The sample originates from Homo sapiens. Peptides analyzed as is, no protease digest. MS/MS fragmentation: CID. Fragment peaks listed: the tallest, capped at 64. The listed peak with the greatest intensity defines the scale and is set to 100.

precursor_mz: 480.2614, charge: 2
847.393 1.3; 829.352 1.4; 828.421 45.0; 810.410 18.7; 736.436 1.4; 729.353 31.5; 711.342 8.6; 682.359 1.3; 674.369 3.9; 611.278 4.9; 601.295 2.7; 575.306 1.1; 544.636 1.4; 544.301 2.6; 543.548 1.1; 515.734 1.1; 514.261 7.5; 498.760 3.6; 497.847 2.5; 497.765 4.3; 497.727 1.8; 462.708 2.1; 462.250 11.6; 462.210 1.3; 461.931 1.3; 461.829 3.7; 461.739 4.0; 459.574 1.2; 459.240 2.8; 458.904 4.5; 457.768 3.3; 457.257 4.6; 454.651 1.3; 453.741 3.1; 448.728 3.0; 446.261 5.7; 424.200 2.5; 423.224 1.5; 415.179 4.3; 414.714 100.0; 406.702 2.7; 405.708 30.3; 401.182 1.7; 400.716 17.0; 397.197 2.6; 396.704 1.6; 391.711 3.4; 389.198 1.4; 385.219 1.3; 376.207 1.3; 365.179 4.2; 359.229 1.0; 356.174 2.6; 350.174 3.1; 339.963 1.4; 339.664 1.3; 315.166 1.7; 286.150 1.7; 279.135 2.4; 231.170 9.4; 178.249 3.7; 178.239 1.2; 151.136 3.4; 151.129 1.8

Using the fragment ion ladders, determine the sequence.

The precursor sits at m/z 480.2614 with charge 2+, so the neutral mass is 958.508 Da.

y series, read from the C-terminus, starting from water plus a proton (19.018):
y2 231.170: +212.152 = maybe L/I + V; order not shown
y3 359.229: +128.059 = Q
y4 446.261: +87.032 = S
y5 575.306: +129.045 = E
y6 674.369: +99.063 = V
Whole peptide (MH+) minus the last y ion: 285.15 = maybe E + R, or V + W; order not shown

b-ion ladder, read starting at the N-terminus, from a single proton (1.007):
b2 286.150: +285.143 = maybe E + R, or V + W; order not shown
b3 385.219: +99.069 = V
b4 514.261: +129.042 = E
b5 601.295: +87.034 = S
b6 729.353: +128.058 = Q
b7 828.421: +99.068 = V
From the final b ion to the whole peptide (MH+ minus water): 113.08 = L/I

Together the steps give [285.143 Da]VESQVL, with each open stretch written as its mass. L is written for L/I.

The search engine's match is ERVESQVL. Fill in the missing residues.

285.143: ER, 285.144 by calculation
Peptide mass: 958.508 Da (calculated).

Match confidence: 99%
Peak labels:
- y2, 231.17
- b2, 286.15
- internal SQV, 315.17
- b6-H2O++, 356.17
- y3, 359.23
- b6++, 365.18
- b3, 385.22
- b7-H2O++, 405.71
- b7++, 414.71
- y4, 446.26
- b4, 514.26
- y5, 575.31
- b5, 601.30
- y6, 674.37
- b6-H2O, 711.34
- b6, 729.35
- b7-H2O, 810.41
- b7, 828.42